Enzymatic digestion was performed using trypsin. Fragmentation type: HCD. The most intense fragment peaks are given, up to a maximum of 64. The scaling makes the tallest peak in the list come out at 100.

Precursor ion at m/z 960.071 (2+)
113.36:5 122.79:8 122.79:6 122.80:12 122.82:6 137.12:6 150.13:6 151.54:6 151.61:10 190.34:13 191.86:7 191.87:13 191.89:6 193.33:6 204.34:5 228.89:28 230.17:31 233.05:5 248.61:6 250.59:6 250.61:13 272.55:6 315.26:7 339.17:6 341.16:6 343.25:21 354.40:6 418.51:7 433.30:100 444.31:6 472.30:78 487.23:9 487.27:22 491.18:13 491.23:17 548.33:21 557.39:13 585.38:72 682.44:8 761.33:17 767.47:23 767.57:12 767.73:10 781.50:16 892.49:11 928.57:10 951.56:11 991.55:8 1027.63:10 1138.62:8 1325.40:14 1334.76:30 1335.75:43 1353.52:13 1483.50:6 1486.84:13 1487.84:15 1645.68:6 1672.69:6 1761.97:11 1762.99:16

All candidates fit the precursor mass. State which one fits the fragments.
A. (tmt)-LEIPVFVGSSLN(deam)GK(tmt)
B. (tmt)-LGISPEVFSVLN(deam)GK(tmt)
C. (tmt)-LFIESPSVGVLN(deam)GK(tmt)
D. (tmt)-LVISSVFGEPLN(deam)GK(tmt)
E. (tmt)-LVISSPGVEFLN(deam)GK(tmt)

A - (tmt)-LEIPVFVGSSLN(deam)GK(tmt). Matched b and y ions: 14 for A, 4 for B, 4 for C, 4 for D and 4 for E.

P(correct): 99%
Explained peaks: [(230.17, "whole tag"), (315.26, "a1"), (343.25, "b1"), (433.30, "y2"), (444.31, "a2"), (472.30, "b2"), (487.27, "y8-H2O²⁺"), (548.33, "y3"), (557.39, "a3"), (585.38, "b3"), (682.44, "b4"), (781.50, "b5"), (892.49, "y7"), (928.57, "b6"), (951.56, "precursor-NH3²⁺"), (991.55, "y8"), (1027.63, "b7"), (1138.62, "y9"), (1334.76, "y11"), (1486.84, "b12"), (1487.84, "b12 isotope")]